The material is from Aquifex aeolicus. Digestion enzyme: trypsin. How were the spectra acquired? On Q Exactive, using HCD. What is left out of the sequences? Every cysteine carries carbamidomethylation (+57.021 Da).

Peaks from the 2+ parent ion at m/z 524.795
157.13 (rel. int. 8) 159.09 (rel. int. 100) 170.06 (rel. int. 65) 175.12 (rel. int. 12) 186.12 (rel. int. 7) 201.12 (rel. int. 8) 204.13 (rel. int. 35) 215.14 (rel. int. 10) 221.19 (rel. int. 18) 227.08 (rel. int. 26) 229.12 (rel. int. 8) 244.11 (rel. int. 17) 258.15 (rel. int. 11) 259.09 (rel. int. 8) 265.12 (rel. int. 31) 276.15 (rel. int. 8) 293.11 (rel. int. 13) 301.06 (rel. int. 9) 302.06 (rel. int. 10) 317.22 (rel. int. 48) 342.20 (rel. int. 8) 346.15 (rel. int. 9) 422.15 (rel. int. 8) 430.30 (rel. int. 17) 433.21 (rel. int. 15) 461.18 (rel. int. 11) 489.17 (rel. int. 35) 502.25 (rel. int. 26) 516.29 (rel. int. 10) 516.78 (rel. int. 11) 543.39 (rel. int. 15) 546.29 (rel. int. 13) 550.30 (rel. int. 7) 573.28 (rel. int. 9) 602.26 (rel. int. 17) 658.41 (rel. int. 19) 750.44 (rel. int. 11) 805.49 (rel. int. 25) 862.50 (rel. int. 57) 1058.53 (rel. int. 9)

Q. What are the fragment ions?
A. 204.13: y2 +GK; 317.22: y3 +L; 430.30: y4 +I; 543.39: y5 +L; 658.41: y6 +D; 805.49: y7 +F; 862.50: y8 +G; 244.11: b2 +WG; 186.12: y2-H2O; 516.29: prec-NH3++; 201.12: int. DL-CO; 229.12: int. DL; 342.20: int. DLI; 433.21: int. GFDL; 159.09: imm. W; 516.78: prec-NH3++ M+1

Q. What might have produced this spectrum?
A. WGFDLILGK
Probability: 0.99

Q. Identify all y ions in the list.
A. y2, y3, y4, y5, y6, y7 and y8.

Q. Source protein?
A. UPF0128 protein aq_756 (aq_756, O66958), residues 37 to 45.

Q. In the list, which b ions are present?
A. b2.